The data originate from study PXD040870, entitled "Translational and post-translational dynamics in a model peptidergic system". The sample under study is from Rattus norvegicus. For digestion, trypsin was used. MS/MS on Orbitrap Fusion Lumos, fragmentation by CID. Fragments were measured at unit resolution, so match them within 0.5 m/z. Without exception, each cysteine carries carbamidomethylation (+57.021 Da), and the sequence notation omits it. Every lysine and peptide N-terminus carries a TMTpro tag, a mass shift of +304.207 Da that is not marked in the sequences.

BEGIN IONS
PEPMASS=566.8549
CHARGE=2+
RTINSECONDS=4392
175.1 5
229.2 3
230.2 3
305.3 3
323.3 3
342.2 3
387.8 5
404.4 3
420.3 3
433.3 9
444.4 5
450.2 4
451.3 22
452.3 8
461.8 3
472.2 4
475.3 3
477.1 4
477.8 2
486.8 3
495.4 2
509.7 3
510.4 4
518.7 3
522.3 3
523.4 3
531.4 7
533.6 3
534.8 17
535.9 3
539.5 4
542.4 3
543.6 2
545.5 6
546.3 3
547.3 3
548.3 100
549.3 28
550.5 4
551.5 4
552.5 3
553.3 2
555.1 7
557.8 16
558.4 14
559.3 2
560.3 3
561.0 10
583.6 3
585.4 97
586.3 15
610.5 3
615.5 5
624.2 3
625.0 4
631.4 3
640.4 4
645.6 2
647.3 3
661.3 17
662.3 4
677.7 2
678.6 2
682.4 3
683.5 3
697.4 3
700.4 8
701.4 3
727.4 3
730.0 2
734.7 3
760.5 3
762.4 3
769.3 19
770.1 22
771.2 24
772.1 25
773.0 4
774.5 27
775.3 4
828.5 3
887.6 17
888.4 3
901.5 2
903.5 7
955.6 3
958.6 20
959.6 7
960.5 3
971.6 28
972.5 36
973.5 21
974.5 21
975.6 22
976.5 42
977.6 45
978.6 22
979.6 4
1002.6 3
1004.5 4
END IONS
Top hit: QDILLAR 0.98
Modified residues: only the fixed ones
Backbone bonds with an ion: 6 of 6
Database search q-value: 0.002
Precursor neutral mass: 1131.695 Da
Residues the ladder does not order: none
Peak identities: 175.1 = y_1; 433.3 = b_1; 472.2 = y_4; 548.3 = b_2; 549.3 = b_2 13C; 557.8 = p-H2O^2+; 585.4 = y_5; 586.3 = y_5 13C; 661.3 = b_3; 662.3 = b_3 13C; 682.4 = y_6-H2O; 700.4 = y_6; 701.4 = y_6 13C; 774.5 = b_4; 775.3 = b_4 13C; 887.6 = b_5; 888.4 = b_5 13C; 958.6 = b_6; 959.6 = b_6 13C